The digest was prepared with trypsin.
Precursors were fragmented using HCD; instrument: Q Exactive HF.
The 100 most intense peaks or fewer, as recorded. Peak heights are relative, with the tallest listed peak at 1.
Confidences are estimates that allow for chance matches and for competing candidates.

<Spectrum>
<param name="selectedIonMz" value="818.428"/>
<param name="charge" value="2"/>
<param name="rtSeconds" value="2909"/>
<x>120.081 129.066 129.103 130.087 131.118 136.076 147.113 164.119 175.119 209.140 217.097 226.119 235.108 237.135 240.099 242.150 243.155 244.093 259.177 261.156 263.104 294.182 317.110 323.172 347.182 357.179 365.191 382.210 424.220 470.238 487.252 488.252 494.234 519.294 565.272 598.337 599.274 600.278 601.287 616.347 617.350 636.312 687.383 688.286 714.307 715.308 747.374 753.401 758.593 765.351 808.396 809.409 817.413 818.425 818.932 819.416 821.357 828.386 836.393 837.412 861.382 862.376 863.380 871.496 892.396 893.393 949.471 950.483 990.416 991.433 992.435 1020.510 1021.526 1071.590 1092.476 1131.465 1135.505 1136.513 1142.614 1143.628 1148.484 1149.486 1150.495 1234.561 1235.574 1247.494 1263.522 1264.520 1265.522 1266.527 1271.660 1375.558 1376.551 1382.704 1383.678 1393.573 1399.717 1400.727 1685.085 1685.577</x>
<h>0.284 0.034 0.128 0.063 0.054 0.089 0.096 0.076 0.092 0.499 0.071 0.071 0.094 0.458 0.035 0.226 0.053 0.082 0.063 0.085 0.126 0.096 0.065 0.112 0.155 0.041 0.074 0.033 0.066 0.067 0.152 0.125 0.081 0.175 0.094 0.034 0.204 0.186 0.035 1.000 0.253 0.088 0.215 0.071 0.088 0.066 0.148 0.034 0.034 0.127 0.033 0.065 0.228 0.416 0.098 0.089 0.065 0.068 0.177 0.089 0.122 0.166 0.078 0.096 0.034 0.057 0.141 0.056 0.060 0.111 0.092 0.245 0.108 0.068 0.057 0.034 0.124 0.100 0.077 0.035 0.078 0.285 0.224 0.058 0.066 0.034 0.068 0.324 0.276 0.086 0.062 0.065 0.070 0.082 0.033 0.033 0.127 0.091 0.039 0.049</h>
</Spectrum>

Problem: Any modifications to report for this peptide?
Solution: The answer is no.

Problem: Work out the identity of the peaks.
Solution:
imm. F 120.08
y1-H2O 129.10
y1-NH3 130.09
y1 147.11
a2 209.14
int(PQ) 226.12
b2 237.14
y2 294.18
int(PPQ) 323.17
b3-H2O 347.18
int(VQE) 357.18
b3 365.19
int(PPQF) 470.24
b4 494.23
y4 519.29
b5 565.27
y5 616.35
y5 iso1 617.35
b6 636.31
y6 687.38
b7 765.35
a8 808.40
precursor-H2O++ 809.41
precursor++ 818.43
precursor++ iso1 818.93
b8 836.39
y8 871.50
b9 949.47
b10 1020.51
y10 1071.59
y11 1142.61
y12 1271.66
y13-NH3 1382.70
y13 1399.72
y13 iso1 1400.73

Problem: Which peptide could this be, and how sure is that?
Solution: HVQEAAEAIAPPQFK
How sure: confident, 99%
Alternative assignments: -
Probable second peptide in the scan: GALQDGTEFDSSYSR (2+, m/z 816.86): b2 129.07, y1 175.12, b3 242.15, y5 599.27, y6 714.31, y8 990.42, y10 1148.48